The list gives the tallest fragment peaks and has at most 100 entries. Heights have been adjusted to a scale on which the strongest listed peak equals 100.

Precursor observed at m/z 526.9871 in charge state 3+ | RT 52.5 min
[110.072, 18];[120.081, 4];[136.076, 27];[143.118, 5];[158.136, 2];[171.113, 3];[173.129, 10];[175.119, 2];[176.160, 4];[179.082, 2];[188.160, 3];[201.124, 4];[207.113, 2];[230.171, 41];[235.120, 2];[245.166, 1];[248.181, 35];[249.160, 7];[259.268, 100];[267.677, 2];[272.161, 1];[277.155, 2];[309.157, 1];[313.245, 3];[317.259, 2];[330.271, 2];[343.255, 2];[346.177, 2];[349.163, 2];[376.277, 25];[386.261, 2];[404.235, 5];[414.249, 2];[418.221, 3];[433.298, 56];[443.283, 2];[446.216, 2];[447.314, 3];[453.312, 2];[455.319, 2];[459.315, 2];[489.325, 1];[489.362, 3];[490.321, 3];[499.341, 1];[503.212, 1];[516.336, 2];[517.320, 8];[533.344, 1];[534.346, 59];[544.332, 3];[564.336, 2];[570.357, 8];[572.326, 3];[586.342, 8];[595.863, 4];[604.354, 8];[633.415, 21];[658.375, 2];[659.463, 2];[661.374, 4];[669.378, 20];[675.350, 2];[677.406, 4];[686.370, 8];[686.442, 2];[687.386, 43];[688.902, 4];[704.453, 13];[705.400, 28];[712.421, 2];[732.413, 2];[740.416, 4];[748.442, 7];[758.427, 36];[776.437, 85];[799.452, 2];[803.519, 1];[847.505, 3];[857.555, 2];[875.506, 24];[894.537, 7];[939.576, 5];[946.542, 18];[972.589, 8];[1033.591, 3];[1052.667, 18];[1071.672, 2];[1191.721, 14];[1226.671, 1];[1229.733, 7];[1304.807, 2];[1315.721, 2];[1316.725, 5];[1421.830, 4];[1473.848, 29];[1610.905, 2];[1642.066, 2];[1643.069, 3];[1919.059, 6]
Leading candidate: (+229.16)-SSLSTAVAVTGK(+229.16)
Confidence in the match: 0.99
Elemental formula: C63[13C]8H125N15[15N]2O22; Monoisotopic mass: 1577.9394 Da; Explained intensity: 54%; Protein match: Isoleucine--tRNA ligase (ileS, Q45477); Location: 564-575; Observed mass: 1577.939 Da; Cleavage: one end was not made by the enzyme
Fragment ions: 776.44 b6+, 534.35 y3+, 433.30 y2+, 687.39 b5-H2O+, 230.17 cleaved tag, 758.43 b6-H2O+, 705.40 b5+, 376.28 y1+, 875.51 b7+, 633.42 y4+, 946.54 b8+, 704.45 y5+, 173.13 internal SL-CO, 604.35 b4+, 517.32 b3+, 586.34 b4-H2O+, 748.44 a6+, 404.24 b2+, 143.12 internal AV-CO, 201.12 internal SL, 677.41 a5+, 171.11 internal AV, 847.51 a7+, 686.44 y5-H2O+, 516.34 y3-H2O+, 267.68 y3++, 489.33 a3+, 803.52 y6+, 272.16 internal TAV

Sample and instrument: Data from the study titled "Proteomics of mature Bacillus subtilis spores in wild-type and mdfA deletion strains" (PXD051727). The sample originates from Bacillus subtilis PY79. Spores lysed in 8 M urea, reduced with TCEP, alkylated with chloroacetamide, digested with LysC and trypsin, C18 desalted, TMT10plex labelled, high-pH reversed-phase fractionated into 8 fractions; nano-UPLC C18 with Orbitrap Fusion Lumos HCD data-dependent acquisition. Sample details: strain: PY79; material: mature spores; extract: high pH reversed-phase peptide fraction; fraction: 6. The proteins were cleaved with trypsin.